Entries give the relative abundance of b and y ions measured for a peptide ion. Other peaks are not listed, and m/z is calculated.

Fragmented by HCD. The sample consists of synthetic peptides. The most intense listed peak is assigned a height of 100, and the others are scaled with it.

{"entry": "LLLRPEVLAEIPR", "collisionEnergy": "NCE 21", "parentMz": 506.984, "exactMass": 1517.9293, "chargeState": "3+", "mz": [646.89, 585.34, 514.30, 467.81, 821.52, 227.18, 503.33, 411.27, 703.43, 349.71, 385.26, 293.17, 272.17, 698.42, 934.61, 590.35, 722.46, 567.85, 361.73, 496.36, 1005.65, 512.30, 1134.69], "intensity": [100, 49, 33, 29, 29, 19, 19, 17, 16, 14, 13, 12, 10, 8, 7, 6, 6, 5, 2, 2, 2, 1, 1], "ion": ["y11^2+", "y5", "y4", "b8^2+", "b7", "b2", "b9^2+", "b7^2+", "y12^2+", "y6^2+", "y3", "y5^2+", "y2", "y6", "b8", "y10^2+", "b6", "b10^2+", "b6^2+", "b4", "b9", "y9^2+", "b10"]}

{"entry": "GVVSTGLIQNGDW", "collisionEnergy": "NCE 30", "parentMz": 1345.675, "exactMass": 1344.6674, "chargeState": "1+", "mz": [614.35, 619.25, 501.27, 727.43, 205.10, 732.33, 256.17, 491.19, 320.12, 855.49, 969.54, 845.42, 343.20, 157.10, 377.15], "intensity": [100, 87, 47, 38, 33, 33, 31, 29, 21, 13, 13, 12, 11, 10, 7], "ion": ["b7", "y5", "b6", "b8", "y1", "y6", "b3", "y4", "y2", "b9", "b10", "y7", "b4", "b2", "y3"]}

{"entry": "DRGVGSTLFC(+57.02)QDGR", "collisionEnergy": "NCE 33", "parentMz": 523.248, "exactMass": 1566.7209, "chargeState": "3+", "mz": [635.26, 782.33, 673.33, 786.41, 232.14, 475.23, 175.12, 347.17, 318.13, 485.25, 391.67, 933.48, 572.28, 895.41, 428.23, 272.14, 329.16, 393.71, 448.21, 726.85], "intensity": [100, 91, 74, 56, 43, 40, 15, 15, 14, 14, 13, 13, 11, 8, 4, 3, 3, 2, 1, 1], "ion": ["y5", "y6", "b7", "b8", "y2", "y4", "y1", "y3", "y5^2+", "b5", "y6^2+", "b9", "b6", "y7", "b4", "b2", "b3", "b8^2+", "y7^2+", "y13^2+"]}

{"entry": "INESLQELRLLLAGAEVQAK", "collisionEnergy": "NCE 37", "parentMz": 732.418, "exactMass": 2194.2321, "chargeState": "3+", "mz": [228.13, 218.15, 702.38, 773.42, 346.21, 445.28, 147.11, 357.18, 886.50, 542.29, 920.04, 1083.58, 1196.66, 876.52, 1041.58, 984.56, 819.98, 1309.75, 574.32, 598.84, 755.95, 645.36, 691.43, 444.21, 811.47, 1493.87, 1621.93, 1381.85, 1510.90, 557.29, 634.89, 999.58, 1112.67, 989.55, 814.39], "intensity": [100, 60, 54, 52, 46, 44, 41, 37, 37, 27, 27, 24, 24, 22, 22, 20, 19, 17, 16, 13, 13, 12, 12, 10, 9, 9, 9, 8, 8, 6, 6, 6, 6, 4, 3], "ion": ["b2", "y2", "y7", "y8", "y3", "y4", "y1", "b3", "y9", "b9^2+", "y17^2+", "b9", "b10", "y16^2+", "y19^2+", "y18^2+", "y15^2+", "b11", "y5", "b10^2+", "y14^2+", "y6", "y13^2+", "b4", "b15^2+", "b13", "b15", "y13", "y14", "b5", "y12^2+", "y10", "y11", "b18^2+", "b7"]}

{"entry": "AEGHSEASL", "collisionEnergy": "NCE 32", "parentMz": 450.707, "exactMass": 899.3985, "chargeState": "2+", "mz": [132.10, 219.13, 682.28, 611.24, 482.20, 769.31, 395.17, 110.07, 201.09, 306.12, 700.33, 341.64, 385.16, 829.37, 258.11, 419.21], "intensity": [100, 65, 63, 52, 40, 32, 31, 17, 10, 6, 6, 2, 2, 2, 1, 1], "ion": ["y1", "y2", "b7", "b6", "b5", "b8", "b4", "immonium H", "b2", "b6^2+", "y7", "b7^2+", "b8^2+", "y8", "b3", "y4"]}

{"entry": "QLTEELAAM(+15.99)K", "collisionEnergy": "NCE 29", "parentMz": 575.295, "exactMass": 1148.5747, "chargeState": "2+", "mz": [908.44, 436.22, 678.35, 549.31, 365.19, 807.39, 242.15, 294.15, 147.11, 454.72, 343.20, 1021.52, 404.20, 275.16, 511.27, 714.37, 1003.48], "intensity": [100, 69, 65, 52, 47, 45, 33, 30, 18, 11, 9, 9, 2, 1, 1, 1, 1], "ion": ["y8", "y4", "y6", "y5", "y3", "y7", "b2", "y2", "y1", "y8^2+", "b3", "y9", "y7^2+", "y5^2+", "y9^2+", "b6", "b9"]}

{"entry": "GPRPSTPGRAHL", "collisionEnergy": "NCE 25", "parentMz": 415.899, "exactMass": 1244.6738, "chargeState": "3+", "mz": [557.80, 650.37, 325.69, 596.32, 495.27, 553.32, 132.10, 298.66, 489.27, 311.18, 453.75, 248.14, 376.21, 468.26, 546.31], "intensity": [100, 59, 53, 32, 17, 13, 12, 9, 9, 4, 4, 2, 2, 2, 1], "ion": ["b11^2+", "y6", "y6^2+", "b6", "b5", "y5", "y1", "b6^2+", "b10^2+", "b3", "b9^2+", "b5^2+", "y7^2+", "y9^2+", "y10^2+"]}

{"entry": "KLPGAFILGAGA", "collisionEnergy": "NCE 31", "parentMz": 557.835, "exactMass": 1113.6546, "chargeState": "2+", "mz": [147.08, 897.56, 727.45, 968.59, 873.48, 614.37, 840.53, 275.14, 242.19, 218.11, 388.22, 449.28, 364.23, 1025.61, 420.77, 484.80, 467.30, 501.30, 513.31, 648.37], "intensity": [100, 63, 57, 36, 32, 20, 20, 18, 17, 16, 14, 14, 8, 7, 5, 5, 4, 3, 3, 3], "ion": ["y2", "b9", "b7", "b10", "y10", "b6", "b8", "y4", "b2", "y3", "y5", "b9^2+", "b7^2+", "b11", "b8^2+", "b10^2+", "b5", "y6", "b11^2+", "y7"]}

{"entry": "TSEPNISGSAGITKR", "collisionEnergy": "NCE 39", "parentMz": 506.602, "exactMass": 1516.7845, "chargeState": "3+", "mz": [876.49, 789.46, 175.12, 574.37, 645.40, 404.26, 989.57, 189.09, 732.44, 438.75, 1103.62, 600.84, 517.35, 287.69, 323.21, 395.23, 552.31, 303.21, 495.29, 366.72, 259.18, 318.13, 529.23, 642.31], "intensity": [100, 54, 41, 41, 27, 26, 25, 24, 18, 17, 14, 13, 9, 7, 7, 7, 7, 6, 6, 5, 2, 2, 2, 2], "ion": ["y9", "y8", "y1", "y5", "y6", "y3", "y10", "b2", "y7", "y9^2+", "y11", "y12^2+", "y4", "y5^2+", "y6^2+", "y8^2+", "y11^2+", "y2", "y10^2+", "y7^2+", "y4^2+", "b3", "b5", "b6"]}

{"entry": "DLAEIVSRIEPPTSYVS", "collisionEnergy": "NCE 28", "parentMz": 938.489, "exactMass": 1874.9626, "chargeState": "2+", "mz": [1126.61, 750.37, 997.57, 429.20, 836.43, 885.97, 884.48, 205.12, 542.28, 300.16, 653.31, 1223.66, 229.12, 612.34, 641.35, 754.90, 1235.63, 1334.70, 1421.76, 368.18, 711.39, 879.41, 1508.80], "intensity": [100, 79, 8, 6, 6, 6, 5, 4, 4, 3, 3, 3, 2, 2, 2, 2, 2, 2, 2, 1, 1, 1, 1], "ion": ["b10", "y7", "b9", "b4", "b15^2+", "b16^2+", "b8", "y2", "b5", "b3", "y6", "b11", "b2", "b11^2+", "b6", "b14^2+", "y11", "y12", "b13", "y3", "b13^2+", "y8", "b14"]}

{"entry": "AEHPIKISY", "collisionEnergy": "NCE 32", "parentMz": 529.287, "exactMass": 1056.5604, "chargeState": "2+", "mz": [338.15, 720.43, 269.11, 429.25, 182.08, 510.29, 676.38, 548.28, 360.72, 201.09, 438.75, 857.49, 623.38, 435.20, 395.23, 493.77], "intensity": [100, 89, 79, 73, 55, 28, 22, 16, 11, 8, 8, 7, 6, 5, 4, 3], "ion": ["b3", "y6", "y2", "y7^2+", "y1", "y4", "b6", "b5", "y6^2+", "b2", "b8^2+", "y7", "y5", "b4", "b7^2+", "y8^2+"]}

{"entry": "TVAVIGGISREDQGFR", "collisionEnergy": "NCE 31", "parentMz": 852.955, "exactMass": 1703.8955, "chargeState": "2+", "mz": [507.27, 1198.64, 272.16, 371.23, 175.12, 201.12, 752.90, 622.29, 1083.62, 667.84, 751.34, 1530.79], "intensity": [100, 85, 25, 16, 12, 11, 11, 4, 4, 3, 3, 3], "ion": ["y4", "b12", "b3", "b4", "y1", "b2", "y14^2+", "y5", "b11", "y12^2+", "y6", "b15"]}

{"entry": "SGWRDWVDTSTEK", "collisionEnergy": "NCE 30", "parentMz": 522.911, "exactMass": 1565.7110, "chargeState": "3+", "mz": [680.31, 788.35, 565.28, 711.84, 464.24, 602.27, 740.35, 394.68, 779.38, 147.11, 145.06, 377.20, 276.16, 618.80, 887.42, 444.21, 1002.44, 487.24, 301.64, 501.73, 331.14], "intensity": [100, 48, 34, 23, 21, 20, 20, 14, 14, 12, 11, 10, 8, 8, 7, 4, 4, 3, 2, 2, 1], "ion": ["y6", "b6", "y5", "y11^2+", "y4", "b5", "y12^2+", "b6^2+", "y7", "y1", "b2", "y3", "y2", "y10^2+", "b7", "b7^2+", "b8", "b4", "b5^2+", "b8^2+", "b3"]}

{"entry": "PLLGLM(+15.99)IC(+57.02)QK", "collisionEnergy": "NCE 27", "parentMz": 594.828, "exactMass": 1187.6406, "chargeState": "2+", "mz": [978.51, 211.14, 865.43, 324.23, 489.76, 695.32, 1091.60, 435.20, 808.41, 381.25, 548.29, 147.11, 494.33, 546.30, 754.45, 641.37, 275.17, 1042.54, 404.71, 433.22], "intensity": [100, 93, 75, 28, 25, 18, 17, 14, 11, 10, 10, 6, 6, 6, 6, 5, 4, 3, 2, 1], "ion": ["y8", "b2", "y7", "b3", "y8^2+", "y5", "y9", "y3", "y6", "b4", "y4", "y1", "b5", "y9^2+", "b7", "b6", "y2", "b9", "y6^2+", "y7^2+"]}